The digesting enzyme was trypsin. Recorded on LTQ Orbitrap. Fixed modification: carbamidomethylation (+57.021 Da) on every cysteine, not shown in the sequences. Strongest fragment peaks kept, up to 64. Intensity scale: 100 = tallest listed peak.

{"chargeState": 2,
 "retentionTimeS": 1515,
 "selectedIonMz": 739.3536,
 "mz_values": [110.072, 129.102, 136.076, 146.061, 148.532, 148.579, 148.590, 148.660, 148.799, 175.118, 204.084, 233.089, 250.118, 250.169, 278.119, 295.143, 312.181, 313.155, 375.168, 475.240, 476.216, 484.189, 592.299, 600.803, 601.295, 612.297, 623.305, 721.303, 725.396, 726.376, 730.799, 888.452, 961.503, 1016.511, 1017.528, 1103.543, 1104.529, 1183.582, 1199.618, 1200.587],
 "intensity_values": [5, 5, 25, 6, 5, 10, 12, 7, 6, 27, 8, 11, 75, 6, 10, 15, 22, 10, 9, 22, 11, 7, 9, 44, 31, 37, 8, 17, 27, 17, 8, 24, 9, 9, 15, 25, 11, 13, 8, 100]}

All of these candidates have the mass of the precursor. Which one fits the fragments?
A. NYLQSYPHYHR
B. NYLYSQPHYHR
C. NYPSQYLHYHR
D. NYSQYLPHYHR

Option C. How many b and y ions does each candidate match? 7 for A, 7 for B, 12 for C and 7 for D.

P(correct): 99%
Annotation: immonium H 110.072 | immonium Y 136.076 | y1 175.118 | a2 250.118 | b2 278.119 | y2 312.181 | b3 375.168 | y3 475.240 | internal YPSQ 476.216 | y9-17(2+) 592.299 | y9(2+) 600.803 | y4 612.297 | y5 725.396 | y6 888.452 | y7 1016.511 | y8 1103.543 | y9-17 1183.582 | y9 1200.587